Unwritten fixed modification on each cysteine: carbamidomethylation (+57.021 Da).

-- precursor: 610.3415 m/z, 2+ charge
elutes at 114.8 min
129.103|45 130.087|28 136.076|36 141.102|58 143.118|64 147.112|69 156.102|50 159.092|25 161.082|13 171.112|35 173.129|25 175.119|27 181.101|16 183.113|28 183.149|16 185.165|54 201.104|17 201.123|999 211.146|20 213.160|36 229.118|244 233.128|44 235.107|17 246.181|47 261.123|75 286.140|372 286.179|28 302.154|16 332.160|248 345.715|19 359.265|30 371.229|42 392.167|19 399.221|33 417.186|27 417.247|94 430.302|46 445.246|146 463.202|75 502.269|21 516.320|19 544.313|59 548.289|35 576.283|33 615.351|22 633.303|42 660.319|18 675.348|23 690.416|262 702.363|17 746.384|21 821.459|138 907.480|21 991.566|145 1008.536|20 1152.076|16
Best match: DIGLMPYAIVK
Estimated probability: 99%
PTMs: none | Chemical formula: C57H94N12O15S | Calculated monoisotopic mass: 1218.6682 Da | Intensity explained: 82% | Bonds covered: 8 of 10 | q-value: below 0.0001 | Taxon: Cupriavidus metallidurans
Explained peaks:
- y1-H2O+, 129.103
- y1-NH3+, 130.087
- Y immonium, 136.076
- int IG-CO, 143.118
- y1+, 147.112
- int IG, 171.112
- int IV-CO, 185.165
- a2+, 201.123
- int IV, 213.160
- b2+, 229.118
- int PY-CO, 233.128
- int YA, 235.107
- y2+, 246.181
- int PY, 261.123
- b3+, 286.140
- int GLM, 302.154
- int PYA, 332.160
- y6++, 345.715
- y3+, 359.265
- a4+, 371.229
- b4+, 399.221
- y4+, 430.302
- int PYAI, 445.246
- int MPYA, 463.202
- y10-NH3++, 544.313
- y6+, 690.416
- y7+, 821.459
- y9+, 991.566

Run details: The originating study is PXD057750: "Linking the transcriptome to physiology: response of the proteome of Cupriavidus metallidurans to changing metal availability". Origin (species): Cupriavidus metallidurans CH34. Sample details: medium: Tris-buffered mineral salt medium with sodium gluconate. Digestion enzyme: trypsin. Instrument: Orbitrap Exploris 480; fragmentation: HCD.